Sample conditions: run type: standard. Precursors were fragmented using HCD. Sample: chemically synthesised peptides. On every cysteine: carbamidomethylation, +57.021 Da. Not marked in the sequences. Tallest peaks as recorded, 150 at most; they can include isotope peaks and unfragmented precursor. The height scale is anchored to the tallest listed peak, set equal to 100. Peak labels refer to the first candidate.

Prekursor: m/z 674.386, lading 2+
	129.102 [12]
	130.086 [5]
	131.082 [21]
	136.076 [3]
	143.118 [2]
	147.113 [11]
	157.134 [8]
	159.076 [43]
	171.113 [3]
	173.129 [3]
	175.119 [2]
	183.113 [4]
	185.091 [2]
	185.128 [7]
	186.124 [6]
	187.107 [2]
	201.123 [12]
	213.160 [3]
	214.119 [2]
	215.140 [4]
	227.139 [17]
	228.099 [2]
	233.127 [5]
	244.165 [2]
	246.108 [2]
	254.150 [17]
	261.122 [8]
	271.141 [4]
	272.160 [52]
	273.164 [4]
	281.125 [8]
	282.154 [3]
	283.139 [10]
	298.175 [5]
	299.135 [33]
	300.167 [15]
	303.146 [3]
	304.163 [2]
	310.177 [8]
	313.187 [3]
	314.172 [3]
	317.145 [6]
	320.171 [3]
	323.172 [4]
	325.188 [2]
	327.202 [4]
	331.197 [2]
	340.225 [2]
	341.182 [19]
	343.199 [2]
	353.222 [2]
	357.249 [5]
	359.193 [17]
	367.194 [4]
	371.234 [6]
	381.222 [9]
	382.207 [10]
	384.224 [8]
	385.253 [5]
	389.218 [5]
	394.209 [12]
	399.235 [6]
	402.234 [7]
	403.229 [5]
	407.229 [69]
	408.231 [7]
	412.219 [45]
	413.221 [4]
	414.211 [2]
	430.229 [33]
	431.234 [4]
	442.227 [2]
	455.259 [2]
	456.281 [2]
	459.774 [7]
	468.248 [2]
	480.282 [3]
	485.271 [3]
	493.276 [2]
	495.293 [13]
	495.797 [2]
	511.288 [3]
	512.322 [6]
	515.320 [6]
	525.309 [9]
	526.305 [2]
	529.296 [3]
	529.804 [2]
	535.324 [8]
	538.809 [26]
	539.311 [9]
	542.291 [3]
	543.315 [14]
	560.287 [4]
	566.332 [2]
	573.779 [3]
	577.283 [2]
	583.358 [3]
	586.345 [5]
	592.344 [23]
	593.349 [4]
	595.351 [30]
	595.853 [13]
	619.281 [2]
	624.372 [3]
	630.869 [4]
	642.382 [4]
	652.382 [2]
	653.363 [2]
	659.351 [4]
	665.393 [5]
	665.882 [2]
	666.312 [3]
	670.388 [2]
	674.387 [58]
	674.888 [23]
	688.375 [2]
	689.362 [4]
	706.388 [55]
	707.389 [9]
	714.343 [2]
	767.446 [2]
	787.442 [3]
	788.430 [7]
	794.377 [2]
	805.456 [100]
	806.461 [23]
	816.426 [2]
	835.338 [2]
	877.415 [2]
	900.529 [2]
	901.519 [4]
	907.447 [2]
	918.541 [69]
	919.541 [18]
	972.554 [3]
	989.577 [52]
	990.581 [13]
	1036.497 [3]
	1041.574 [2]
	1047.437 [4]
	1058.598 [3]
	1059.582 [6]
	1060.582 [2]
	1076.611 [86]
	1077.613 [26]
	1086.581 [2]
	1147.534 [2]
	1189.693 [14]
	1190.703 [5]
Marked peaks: 147.113 -> y1, 310.177 -> y2, 407.229 -> y3, 535.324 -> y4, 592.344 -> y5, 706.388 -> y6, 805.456 -> y7, 403.229 -> y7++, 918.541 -> y8, 459.774 -> y8++, 989.577 -> y9, 495.293 -> y9++, 1076.611 -> y10, 538.809 -> y10++, 1189.693 -> y11, 595.351 -> y11++, 630.869 -> y12++, 159.076 -> b2, 272.160 -> b3, 359.193 -> b4, 430.229 -> b5, 543.315 -> b6, 642.382 -> b7, 129.102 -> y1-H2O, 130.086 -> y1-NH3, 389.218 -> y3-H2O, 689.362 -> y6-NH3, 788.430 -> y7-NH3, 901.519 -> y8-NH3, 972.554 -> y9-NH3, 1058.598 -> y10-H2O, 1059.582 -> y10-NH3, 529.804 -> y10-H2O++, 586.345 -> y11-H2O++, 254.150 -> b3-H2O, 341.182 -> b4-H2O, 412.219 -> b5-H2O, 624.372 -> b7-H2O, 511.288 -> b11-NH3++, 131.082 -> a2, 244.165 -> a3, 331.197 -> a4, 402.234 -> a5, 515.320 -> a6, 674.387 -> parent++, 157.134 -> int AL-CO, 173.129 -> int LS-CO, 183.113 -> int LS-H2O, 185.128 -> int AL, 186.124 -> int GK, 201.123 -> int LS, 213.160 -> int IV, 214.119 -> int VN, 233.127 -> int PY-CO, 261.122 -> int PY, 271.141 -> int VNG, 300.167 -> int NGK, 327.202 -> int IVN, 343.199 -> int ALSA, 384.224 -> int IVNG, 399.235 -> int VNGK, 136.076 -> imm Y, 273.164 -> b3 isotope, 408.231 -> y3 isotope, 413.221 -> b5-H2O isotope, 431.234 -> b5 isotope, 495.797 -> y9++ isotope, 539.311 -> y10++ isotope, 593.349 -> y5 isotope, 595.853 -> y11++ isotope, 674.888 -> parent++ isotope, 707.389 -> y6 isotope, 806.461 -> y7 isotope, 919.541 -> y8 isotope, 990.581 -> y9 isotope, 1060.582 -> y10-NH3 isotope, 1077.613 -> y10 isotope, 1190.703 -> y11 isotope
Peptide: SALSAIVNGKPYK
Assignment confidence: secure, 99%
Runners-up: nothing close
PTMs: none
Monoisotopic mass: 1346.7558 Da
Explained intensity: 81%
Bond coverage: 12 of 12
Residues whose order the peaks leave open: none